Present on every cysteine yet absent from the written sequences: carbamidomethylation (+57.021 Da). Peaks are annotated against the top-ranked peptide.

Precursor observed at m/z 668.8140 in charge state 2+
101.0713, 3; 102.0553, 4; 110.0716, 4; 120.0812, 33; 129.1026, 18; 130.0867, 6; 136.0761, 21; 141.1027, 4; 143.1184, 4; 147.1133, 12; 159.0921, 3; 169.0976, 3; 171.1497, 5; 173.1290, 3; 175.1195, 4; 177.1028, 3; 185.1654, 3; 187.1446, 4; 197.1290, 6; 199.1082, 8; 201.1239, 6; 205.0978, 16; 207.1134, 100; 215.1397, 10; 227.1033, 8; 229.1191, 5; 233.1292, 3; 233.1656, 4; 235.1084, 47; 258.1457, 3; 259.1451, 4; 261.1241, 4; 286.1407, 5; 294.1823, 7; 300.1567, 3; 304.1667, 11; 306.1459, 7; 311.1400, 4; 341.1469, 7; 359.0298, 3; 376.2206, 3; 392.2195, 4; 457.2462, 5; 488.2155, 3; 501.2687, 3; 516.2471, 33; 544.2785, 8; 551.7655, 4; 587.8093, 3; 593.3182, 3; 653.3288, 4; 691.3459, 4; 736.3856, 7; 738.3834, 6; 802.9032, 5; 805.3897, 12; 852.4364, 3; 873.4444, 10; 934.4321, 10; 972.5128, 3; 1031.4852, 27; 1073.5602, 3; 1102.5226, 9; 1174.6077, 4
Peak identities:
imm(E)	102.0553
imm(F)	120.0812
y1-H2O	129.1026
y1-NH3	130.0867
imm(Y)	136.0761
int AP-CO	141.1027
y1	147.1133
int AP	169.0976
int PE-CO	199.1082
a2	207.1134
int PE	227.1033
b2	235.1084
y2	294.1823
b3	306.1459
int YF	311.1400
int PEN	341.1469
y3	457.2462
int PENF	488.2155
y8^2	516.2471
y4	544.2785
y9^2	551.7655
y5	691.3459
y6	805.3897
y7	934.4321
y8	1031.4852
y9	1102.5226
Shortlist: {"SFAPENFSYFK": "secure"}
Calculated mass: 1335.6136 Da
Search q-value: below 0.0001
Apparently also in the isolation window: FGVVEGLMTTVHSTTATQK, charge 3, m/z 669.68; its peaks: b2 205.0978, b3 304.1667, y3 376.2206, y7 736.3856, y8 873.4444, y9 972.5128, y10 1073.5602, y11 1174.6077

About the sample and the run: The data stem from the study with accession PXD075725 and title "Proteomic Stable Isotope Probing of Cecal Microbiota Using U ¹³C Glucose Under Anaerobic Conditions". Sample conditions: organism: mouse cecal microbiota; treatment: 100% U-13C glucose labelling; medium: deoxygenated M9 medium with 0.3 g/L sodium thioglycolate; setting: anaerobic incubation. Proteolysis was carried out with trypsin. Mass spectrometer Orbitrap Fusion Lumos, fragmentation HCD.